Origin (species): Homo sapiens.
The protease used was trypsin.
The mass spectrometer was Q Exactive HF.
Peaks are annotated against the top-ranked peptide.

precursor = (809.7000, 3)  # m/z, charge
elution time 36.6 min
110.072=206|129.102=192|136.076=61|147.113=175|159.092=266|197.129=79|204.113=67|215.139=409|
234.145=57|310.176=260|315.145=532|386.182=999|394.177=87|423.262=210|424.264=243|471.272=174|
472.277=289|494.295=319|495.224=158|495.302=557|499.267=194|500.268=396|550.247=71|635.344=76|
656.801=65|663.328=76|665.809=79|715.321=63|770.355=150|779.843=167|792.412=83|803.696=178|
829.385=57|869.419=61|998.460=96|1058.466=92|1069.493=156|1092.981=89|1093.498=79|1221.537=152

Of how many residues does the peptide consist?
Number of residues: 20.

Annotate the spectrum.
147.113 = y1 +K, 234.145 = y2 +S, 394.177 = y3 +C[+57.0215], 495.224 = y4 +T, 770.355 = y6 +FQ, 869.419 = y7 +V, 998.460 = y8 +E, 1069.493 = y9 +A, 1092.981 = y18^2, 1058.466 = b9, 1221.537 = b10 +Y, 715.321 = b12^2 +HA, 779.843 = b13^2 +E, 829.385 = b14^2 +V, 129.102 = y1-H2O, 215.139 = a2, 803.696 = parent-H2O^3, 110.072 = Imm-H, 136.076 = Imm-Y

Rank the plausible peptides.
ELTEEQGRDYHAEVFQTC[+57.0215]SK
ID confidence: 99%

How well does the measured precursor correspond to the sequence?
m/z (calc) = 809.7009; error = -1.1 ppm.

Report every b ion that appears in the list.
b9, b10, b12, b13 and b14.